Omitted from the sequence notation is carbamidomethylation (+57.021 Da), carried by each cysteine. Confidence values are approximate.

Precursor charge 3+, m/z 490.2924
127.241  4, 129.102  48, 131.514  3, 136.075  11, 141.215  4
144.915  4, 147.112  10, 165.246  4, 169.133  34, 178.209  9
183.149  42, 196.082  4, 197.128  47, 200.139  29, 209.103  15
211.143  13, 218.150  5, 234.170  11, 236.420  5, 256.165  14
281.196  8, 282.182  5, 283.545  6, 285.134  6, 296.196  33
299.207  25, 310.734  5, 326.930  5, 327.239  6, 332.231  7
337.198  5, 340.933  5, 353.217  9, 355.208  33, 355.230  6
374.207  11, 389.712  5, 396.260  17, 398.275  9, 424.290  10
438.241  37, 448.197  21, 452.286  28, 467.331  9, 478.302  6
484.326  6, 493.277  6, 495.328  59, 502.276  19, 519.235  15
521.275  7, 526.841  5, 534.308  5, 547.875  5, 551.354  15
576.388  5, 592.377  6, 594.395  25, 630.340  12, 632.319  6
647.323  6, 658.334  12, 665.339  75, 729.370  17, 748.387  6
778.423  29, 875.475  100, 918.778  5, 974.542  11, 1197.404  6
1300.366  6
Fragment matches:
147.11 → y1
218.15 → y2
355.21 → y3
502.28 → y4
665.34 → y5
778.42 → y6
389.71 → y6++
875.48 → y7
438.24 → y7++
974.54 → y8
200.14 → b2
299.21 → b3
396.26 → b4
495.33 → b5
594.40 → b6
129.10 → y1-H2O
337.20 → y3-H2O
281.20 → b3-H2O
282.18 → b3-NH3
478.30 → b5-NH3
576.39 → b6-H2O
467.33 → a5
169.13 → int VP-CO
183.15 → int PI-CO
197.13 → int VP
209.10 → int HA
211.14 → int PI
285.13 → int FH
296.20 → int VPV
374.21 → int PIY
424.29 → int KVPV
448.20 → int YFH
519.24 → int YFHA
521.28 → int PIYF
658.33 → int PIYFH
729.37 → int PIYFHA
136.08 → Y immonium
Top candidate: AKVPVVPIYFHAK (0.99)
PTMs: none
Chemical formula: C73H113N17O15
Calculated monoisotopic mass: 1467.8602 Da
Mass error: -3.3 ppm
Bonds covered: 11 of 12
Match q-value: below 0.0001
Protein: Phospholipid/glycerol acyltransferase (Fjoh_0833, A5FLQ1)

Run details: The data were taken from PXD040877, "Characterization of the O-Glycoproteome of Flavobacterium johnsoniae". This sample is of Flavobacterium johnsoniae UW101 origin. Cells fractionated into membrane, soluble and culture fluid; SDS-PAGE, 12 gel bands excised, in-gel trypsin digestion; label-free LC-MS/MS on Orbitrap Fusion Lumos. The sample: strain: UW101; extract: SDS-PAGE gel bands, trypsin digest. Peptides were produced with trypsin as the protease. Instrument of acquisition: Orbitrap Fusion Lumos.